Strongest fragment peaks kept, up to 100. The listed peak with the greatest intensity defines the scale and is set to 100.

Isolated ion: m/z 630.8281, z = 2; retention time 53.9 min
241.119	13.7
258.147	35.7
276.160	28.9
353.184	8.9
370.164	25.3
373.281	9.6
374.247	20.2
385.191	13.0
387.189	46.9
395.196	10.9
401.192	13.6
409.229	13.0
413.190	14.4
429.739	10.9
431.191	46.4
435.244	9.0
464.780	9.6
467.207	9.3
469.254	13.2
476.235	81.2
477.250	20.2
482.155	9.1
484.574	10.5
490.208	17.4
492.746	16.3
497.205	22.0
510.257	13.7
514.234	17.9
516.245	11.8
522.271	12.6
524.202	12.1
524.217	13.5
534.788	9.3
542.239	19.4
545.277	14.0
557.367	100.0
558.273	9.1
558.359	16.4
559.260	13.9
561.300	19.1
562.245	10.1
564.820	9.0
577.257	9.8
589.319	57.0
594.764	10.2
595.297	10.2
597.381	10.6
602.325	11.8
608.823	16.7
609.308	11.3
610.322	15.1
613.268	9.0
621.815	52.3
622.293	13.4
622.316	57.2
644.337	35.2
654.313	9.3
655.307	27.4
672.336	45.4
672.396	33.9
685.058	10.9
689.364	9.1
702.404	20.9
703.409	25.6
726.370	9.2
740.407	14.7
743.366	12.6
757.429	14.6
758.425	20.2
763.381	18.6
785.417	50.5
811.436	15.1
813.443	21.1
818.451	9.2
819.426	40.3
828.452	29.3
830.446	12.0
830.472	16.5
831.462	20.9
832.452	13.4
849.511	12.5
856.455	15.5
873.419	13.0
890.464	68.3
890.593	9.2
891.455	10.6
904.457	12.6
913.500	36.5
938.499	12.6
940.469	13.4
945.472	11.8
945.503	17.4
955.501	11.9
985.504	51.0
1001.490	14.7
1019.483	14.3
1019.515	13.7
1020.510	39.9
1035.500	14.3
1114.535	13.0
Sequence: [Formyl]-TMAVLQIEAEK, probability 65% or [Formyl]-TMAVQLIEAEK, probability 5% or T[Formyl]MAVLQIEAEK, probability 5% or other, probability 25%
Measured neutral mass: 1259.642 Da
Ion assignments (best match): 476.235: y4 | 622.316: precursor-NH3^2 | 589.319: y5 | 621.815: precursor-H2O^2 | 985.504: b9 | 785.417: b7 | 431.191: b4 | 672.336: b6 | 258.147: y2-H2O | 276.160: y2 | 655.307: b6-NH3 | 813.443: y7-NH3 | 830.472: y7 | 757.429: a7 | 413.190: b4-H2O | 1114.535: b10

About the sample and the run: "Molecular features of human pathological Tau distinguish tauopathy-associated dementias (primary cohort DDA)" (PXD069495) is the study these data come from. In terms of species, the sample is from Homo sapiens. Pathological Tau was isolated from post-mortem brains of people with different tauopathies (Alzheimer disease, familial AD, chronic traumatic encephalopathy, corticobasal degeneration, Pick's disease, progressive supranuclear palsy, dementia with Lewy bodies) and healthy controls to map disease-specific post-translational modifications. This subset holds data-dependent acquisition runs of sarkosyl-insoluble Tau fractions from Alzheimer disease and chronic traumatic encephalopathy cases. Experimental condition: material: cerebral cortex; clinical group: chronic traumatic encephalopathy; extract: sarkosyl-insoluble fraction. Cleavage enzyme: trypsin. Acquired on timsTOF Pro.